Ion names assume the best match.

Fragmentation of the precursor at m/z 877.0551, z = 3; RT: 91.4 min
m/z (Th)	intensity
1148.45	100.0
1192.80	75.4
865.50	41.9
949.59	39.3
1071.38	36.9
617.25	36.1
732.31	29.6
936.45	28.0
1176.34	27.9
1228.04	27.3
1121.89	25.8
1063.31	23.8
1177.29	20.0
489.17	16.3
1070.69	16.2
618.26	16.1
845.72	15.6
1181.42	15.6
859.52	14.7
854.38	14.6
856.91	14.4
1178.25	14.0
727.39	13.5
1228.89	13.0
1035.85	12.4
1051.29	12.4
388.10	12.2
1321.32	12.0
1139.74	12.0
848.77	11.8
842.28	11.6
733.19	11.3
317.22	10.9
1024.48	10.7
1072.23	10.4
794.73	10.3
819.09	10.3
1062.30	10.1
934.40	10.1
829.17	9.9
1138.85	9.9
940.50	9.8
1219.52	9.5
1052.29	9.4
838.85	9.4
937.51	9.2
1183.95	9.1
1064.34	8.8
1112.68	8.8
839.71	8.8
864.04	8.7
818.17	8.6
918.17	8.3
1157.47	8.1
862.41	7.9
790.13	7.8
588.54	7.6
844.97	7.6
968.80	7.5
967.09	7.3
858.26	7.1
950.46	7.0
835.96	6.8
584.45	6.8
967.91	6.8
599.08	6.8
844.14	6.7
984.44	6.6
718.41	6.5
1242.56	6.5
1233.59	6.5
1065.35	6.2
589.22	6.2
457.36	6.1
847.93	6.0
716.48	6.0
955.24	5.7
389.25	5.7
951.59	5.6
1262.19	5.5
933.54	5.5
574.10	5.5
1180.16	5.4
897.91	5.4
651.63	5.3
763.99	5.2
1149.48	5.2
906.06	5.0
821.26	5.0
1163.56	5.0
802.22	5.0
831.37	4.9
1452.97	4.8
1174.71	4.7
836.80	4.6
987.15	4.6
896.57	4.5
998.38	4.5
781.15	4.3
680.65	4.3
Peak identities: 317.22 -> y3 | 388.10 -> y4 | 457.36 -> b2 | 489.17 -> y5 | 589.22 -> a3 | 617.25 -> y7 or b3 | 727.39 -> y15(2+) | 732.31 -> y8 | 733.19 -> y8 M+1 | 848.77 -> y17(2+) | 862.41 -> y9-17 | 906.06 -> y18(2+) | 934.40 -> b6 | 936.45 -> y10 | 937.51 -> y10 M+1 | 940.50 -> b15-18(2+) | 949.59 -> b15(2+) | 1035.85 -> b17(2+) | 1051.29 -> y11 | 1052.29 -> y11 M+1 | 1063.31 -> b7 | 1064.34 -> b7 M+1 | 1071.38 -> b18(2+) | 1121.89 -> b19(2+) | 1148.45 -> a8 or b20-18(2+) | 1176.34 -> b8 | 1177.29 -> b8 M+1 | 1192.80 -> b21(2+) | 1228.04 -> b22(2+) | 1233.59 -> b9
Possible peptides: {"(tmt)-NIC(cam)SDDELGSEEDGFDGATAAAR": 0.99}
PTMs: a TMT 6/10/11-plex tag on the N-terminus and carbamidomethylation on C3
Formula: C103[13C]4H166N29[15N]O45S
Monoisotopic mass: 2628.1449 Da
Intensity explained: 52%
Bond coverage: 15 of 22
Peptide ends: one end was not made by the enzyme
Order not shown by the fragments: N1-I2, C3-D5, S10-E12, G14-F15, D16-G17

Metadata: Species in the dataset: Homo sapiens and Mus musculus. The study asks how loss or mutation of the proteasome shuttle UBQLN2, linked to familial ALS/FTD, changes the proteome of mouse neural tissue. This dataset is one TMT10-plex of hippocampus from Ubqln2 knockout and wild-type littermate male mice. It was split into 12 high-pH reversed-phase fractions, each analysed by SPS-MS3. The sample: material: hippocampus; tmt channels: Ubqln2 knockout and wild type littermates mixed; method: TMT10-plex SPS-MS3, Orbitrap Fusion; fraction: 4. Enzyme: trypsin. Note that fragmentation was by CID. Low-resolution MS/MS; allow 0.5 m/z on fragment masses.